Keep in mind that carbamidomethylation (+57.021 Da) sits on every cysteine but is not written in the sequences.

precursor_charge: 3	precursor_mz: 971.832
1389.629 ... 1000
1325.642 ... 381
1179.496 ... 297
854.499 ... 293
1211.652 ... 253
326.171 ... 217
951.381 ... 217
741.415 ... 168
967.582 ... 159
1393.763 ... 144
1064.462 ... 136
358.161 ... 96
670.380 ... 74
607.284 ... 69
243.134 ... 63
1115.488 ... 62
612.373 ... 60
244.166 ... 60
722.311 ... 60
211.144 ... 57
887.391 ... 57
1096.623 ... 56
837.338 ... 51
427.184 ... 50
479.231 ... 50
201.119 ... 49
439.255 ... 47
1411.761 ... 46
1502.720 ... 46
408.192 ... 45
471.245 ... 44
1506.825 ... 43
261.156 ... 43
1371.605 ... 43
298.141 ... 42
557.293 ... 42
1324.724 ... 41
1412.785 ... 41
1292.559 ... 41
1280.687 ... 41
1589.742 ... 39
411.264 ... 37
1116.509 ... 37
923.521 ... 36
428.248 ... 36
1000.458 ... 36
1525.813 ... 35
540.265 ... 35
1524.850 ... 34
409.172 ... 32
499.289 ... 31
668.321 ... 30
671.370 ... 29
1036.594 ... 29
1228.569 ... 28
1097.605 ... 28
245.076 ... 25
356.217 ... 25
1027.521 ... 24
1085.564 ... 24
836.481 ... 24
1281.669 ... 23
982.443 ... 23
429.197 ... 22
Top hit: ALKDALEIIEDISLPIDINDDQAM(+15.99)NK - almost certain
Mods: oxidation on M24
Calculated mass: 2912.4689 Da
Explained intensity: 77%
Backbone bonds with an ion: 21 of 25
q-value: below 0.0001
Fragment assignments: 211.144: LP internal; 243.134: LE internal; 245.076: ED internal; 261.156: y2; 326.171: PID internal; 356.217: LEI internal; 358.161: IED internal; 408.192: y3; 428.248: b4; 429.197: DALE internal; 439.255: LPID internal; 471.245: IIED internal; 479.231: y4; 499.289: b5; 607.284: y5; 612.373: b6; 668.321: PIDIND internal; 722.311: y6; 741.415: b7; 836.481: b8-H2O; 837.338: y7; 854.499: b8; 951.381: y8; 967.582: b9; 1064.462: y9; 1096.623: b10; 1115.488: y10-CH4SO; 1179.496: y10; 1211.652: b11; 1292.559: y11; 1324.724: b12; 1371.605: y12-H2O; 1389.629: y12; 1393.763: b13-H2O; 1411.761: b13; 1502.720: y13; 1506.825: b14-H2O; 1524.850: b14; 1589.742: y14

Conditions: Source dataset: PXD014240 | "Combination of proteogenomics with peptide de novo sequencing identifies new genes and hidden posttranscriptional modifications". Sample species: Sordaria macrospora. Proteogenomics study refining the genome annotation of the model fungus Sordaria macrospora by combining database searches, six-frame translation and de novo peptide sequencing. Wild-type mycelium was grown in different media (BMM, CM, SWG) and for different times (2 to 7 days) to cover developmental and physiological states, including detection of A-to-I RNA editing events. Sample conditions: strain: R19027 (wild type); genotype: wild type; genome: PRJNA391581; material: mycelium; time: 7 days; medium: BMM liquid medium; method: trypsin digestion, pH 8. Proteins were digested with trypsin.